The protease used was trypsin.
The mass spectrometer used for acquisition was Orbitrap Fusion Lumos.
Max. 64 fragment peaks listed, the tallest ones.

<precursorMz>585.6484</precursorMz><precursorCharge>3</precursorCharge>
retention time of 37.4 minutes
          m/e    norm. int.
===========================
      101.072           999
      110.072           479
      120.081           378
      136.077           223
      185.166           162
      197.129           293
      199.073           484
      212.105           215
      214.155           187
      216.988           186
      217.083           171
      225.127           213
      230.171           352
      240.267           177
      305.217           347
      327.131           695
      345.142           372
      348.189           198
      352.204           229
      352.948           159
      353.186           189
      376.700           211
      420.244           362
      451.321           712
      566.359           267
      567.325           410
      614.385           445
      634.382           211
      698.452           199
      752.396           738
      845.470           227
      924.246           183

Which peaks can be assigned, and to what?
451.321 y(1) +K(tmtpro) | 614.385 y(2) +Y | 420.244 b(1) +(tmtpro)-D | 752.396 b(4) +FQG | 101.072 imm(Q) | 120.081 imm(F) | 136.077 imm(Y) | 305.217 cleaved tag

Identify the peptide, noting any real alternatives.
(tmtpro)-DFQGM(ox)LEYK(tmtpro)
Assignment confidence: 99%

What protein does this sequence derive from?
Unconventional myosin-Va (Myo5a, Q99104), residues 1470 to 1478.

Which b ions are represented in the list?
b1 and b4.